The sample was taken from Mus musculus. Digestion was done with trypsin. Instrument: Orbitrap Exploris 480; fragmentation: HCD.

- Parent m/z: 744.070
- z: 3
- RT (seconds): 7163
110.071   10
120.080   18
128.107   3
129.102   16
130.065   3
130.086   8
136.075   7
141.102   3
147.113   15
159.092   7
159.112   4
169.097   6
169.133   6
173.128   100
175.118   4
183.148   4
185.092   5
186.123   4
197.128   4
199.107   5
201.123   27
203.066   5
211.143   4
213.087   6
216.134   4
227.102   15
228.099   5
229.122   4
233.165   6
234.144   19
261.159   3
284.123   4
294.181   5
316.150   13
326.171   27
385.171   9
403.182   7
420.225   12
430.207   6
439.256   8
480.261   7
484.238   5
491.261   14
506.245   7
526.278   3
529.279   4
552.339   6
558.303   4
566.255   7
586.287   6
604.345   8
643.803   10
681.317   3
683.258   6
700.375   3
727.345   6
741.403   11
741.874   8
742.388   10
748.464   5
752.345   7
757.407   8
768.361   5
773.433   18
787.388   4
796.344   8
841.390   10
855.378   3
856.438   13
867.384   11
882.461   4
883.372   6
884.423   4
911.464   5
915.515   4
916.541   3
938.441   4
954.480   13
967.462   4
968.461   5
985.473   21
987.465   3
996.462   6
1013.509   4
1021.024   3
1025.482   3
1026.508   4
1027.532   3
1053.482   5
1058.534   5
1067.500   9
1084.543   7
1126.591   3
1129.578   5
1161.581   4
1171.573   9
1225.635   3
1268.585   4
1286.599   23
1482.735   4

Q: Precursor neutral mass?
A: (m/z − 1.00728) × 3 = 2229.188 Da.

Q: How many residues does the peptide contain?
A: It contains 22 residues.

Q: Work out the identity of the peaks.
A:
b3: 326.17
imm. F: 120.08
y1-H2O: 129.10
y1: 147.11
b2: 227.10
y10: 954.48
y9: 841.39
imm. H: 110.07
y1-NH3: 130.09
b4: 439.26
y15^2: 741.87
y8: 727.35
int. PAFN: 430.21
b5: 552.34
a2: 199.11
b7: 748.46
int. PVP: 294.18
int. PAFNV: 529.28
y15: 1482.74
b9: 916.54
y2: 261.16
y5: 526.28

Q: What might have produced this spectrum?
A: PEVILPVPAFNVINGGSHAGNK
Chance of being right: 99%

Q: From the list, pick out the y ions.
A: y1, y2, y5, y8, y9, y10 and y15.

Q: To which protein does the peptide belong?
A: Alpha-enolase (Eno1, P17182), residues 141 to 162 (shared; other genes: 1).

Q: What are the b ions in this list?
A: b2, b3, b4, b5, b7 and b9.

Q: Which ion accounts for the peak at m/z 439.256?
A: That peak, m/z 439.256, is b4: the first 4 residues (PEVI), charge 1+.